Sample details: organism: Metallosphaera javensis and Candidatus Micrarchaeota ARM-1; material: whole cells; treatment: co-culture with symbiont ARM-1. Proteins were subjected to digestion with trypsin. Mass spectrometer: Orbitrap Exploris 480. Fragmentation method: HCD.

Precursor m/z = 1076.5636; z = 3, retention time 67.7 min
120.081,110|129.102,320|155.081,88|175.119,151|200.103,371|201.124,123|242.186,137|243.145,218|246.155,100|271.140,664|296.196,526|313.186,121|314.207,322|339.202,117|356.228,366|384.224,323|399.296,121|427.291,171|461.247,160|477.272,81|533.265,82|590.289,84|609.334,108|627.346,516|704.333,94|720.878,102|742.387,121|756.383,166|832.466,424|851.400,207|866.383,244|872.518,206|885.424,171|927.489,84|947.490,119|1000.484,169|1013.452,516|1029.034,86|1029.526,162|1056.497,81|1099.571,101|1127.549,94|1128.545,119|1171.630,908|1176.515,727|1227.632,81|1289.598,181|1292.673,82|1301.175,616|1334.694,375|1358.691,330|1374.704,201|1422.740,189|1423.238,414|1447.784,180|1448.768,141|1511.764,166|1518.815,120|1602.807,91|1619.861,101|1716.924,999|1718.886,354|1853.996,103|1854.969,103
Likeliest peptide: AGAALKDPEFVQFHPTALYPSDILISEAAR
Probability: 99%
Elemental formula: C148H227N37O44
Precursor error: +0.8 ppm
Explained intensity: 65%
Bonds covered: 18 of 29
Measured neutral mass: 3226.669 Da
Stretches of unproven order: A1-A3, P8-V11, P20-D22, S26-A28
Peak identities: y16 = 1716.924, y11 = 1171.630, b4 = 271.140, y23^2+ = 1301.175, internal LIS-18 = 296.196, b7 = 627.346, y25^2+ isotope = 1423.238, y12 = 1334.694, b3 = 200.103, a5 = 356.228, y24^2+ = 1358.691, b5 = 384.224, internal LIS = 314.207, a4 = 243.145, y8 = 872.518, b13 = 1374.704, y25^2+ = 1422.740, y13 = 1447.784, internal ILIS = 427.291, b14^2+ = 756.383, b14 = 1511.764, y1 = 175.119, internal LK = 242.186, internal IS = 201.124, internal GAAL = 313.186, y14 = 1518.815, b18^2+ = 947.490, immonium F = 120.081, b7-18 = 609.334, b11 = 1099.571, y15 = 1619.861, y2 = 246.155, b19^2+ = 1029.034, y17^2+ = 927.489, y5 = 533.265, b12 = 1227.632